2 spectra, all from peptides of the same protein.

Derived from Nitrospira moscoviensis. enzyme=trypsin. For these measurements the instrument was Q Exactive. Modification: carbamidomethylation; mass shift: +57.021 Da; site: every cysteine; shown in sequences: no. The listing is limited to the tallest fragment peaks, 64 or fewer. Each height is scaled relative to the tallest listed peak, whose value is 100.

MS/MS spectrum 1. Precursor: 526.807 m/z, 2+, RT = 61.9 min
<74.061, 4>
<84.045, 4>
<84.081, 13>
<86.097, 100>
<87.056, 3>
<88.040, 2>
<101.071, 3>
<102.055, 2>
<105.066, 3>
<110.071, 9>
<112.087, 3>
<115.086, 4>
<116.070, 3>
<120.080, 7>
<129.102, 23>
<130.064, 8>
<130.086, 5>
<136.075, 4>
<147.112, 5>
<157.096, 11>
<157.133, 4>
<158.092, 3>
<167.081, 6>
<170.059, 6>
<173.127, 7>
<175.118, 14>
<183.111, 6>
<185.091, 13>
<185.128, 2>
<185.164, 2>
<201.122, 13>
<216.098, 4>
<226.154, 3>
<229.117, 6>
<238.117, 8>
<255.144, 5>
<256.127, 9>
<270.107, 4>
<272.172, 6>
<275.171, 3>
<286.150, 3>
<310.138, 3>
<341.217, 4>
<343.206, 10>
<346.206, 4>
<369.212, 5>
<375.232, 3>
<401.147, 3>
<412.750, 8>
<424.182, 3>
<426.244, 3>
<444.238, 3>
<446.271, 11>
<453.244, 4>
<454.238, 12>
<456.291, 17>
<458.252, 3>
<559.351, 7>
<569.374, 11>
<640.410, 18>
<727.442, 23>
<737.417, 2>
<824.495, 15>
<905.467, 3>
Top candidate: LDPSALLAPR
Conf.: 99%
Annotated peaks:
  86.097 Imm-L/I
  88.040 Imm-D
  112.087 Imm-R-17
  157.096 internal PS-28
  157.133 internal AL-28
  158.092 y1-17
  167.081 internal PS-18
  175.118 y1
  185.091 internal PS
  185.128 internal AL
  201.122 a2
  229.117 b2
  238.117 internal PSA-18
  255.144 y2-17
  256.127 internal PSA
  272.172 y2
  343.206 y3
  369.212 internal PSAL
  412.750 y8(2+)
  456.291 y4
  569.374 y5
  640.410 y6
  727.442 y7
  824.495 y8
Probably co-isolated: REPAPPKEPGDMIKPPDNVLASLR [z=5] - b2 286.150, y3 375.232, y4 446.271, b4 454.238, y5 559.351

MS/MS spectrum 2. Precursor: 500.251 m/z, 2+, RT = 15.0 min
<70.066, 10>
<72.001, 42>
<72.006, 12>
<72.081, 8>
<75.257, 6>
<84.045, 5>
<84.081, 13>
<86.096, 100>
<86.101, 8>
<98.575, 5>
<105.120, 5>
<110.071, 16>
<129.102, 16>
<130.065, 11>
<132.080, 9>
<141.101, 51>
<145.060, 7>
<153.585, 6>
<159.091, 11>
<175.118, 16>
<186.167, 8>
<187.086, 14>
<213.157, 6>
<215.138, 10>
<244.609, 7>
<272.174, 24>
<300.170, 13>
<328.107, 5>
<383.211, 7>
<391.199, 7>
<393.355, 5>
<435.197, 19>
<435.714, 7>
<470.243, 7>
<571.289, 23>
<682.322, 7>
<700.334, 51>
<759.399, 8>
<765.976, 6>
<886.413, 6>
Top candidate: LWETSHAR
Conf.: 99%
Annotated peaks:
  84.045 Imm-E-18
  86.096 Imm-L/I
  110.071 Imm-H
  159.091 Imm-W
  175.118 y1
  272.174 a2
  300.170 b2
  383.211 y3
  435.197 y7-17(2+)
  470.243 y4
  571.289 y5
  682.322 y6-18
  700.334 y6
  886.413 y7

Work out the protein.
Putative P-loop guanosine triphosphatase, CobW-like (NITMOv2_3444, A0A0K2GFW2).

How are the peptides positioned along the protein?
LWETSHAR (179-186), LDPSALLAPR (187-196).

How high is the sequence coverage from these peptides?
The peptides include 18 of the 323 residues of the protein (6%).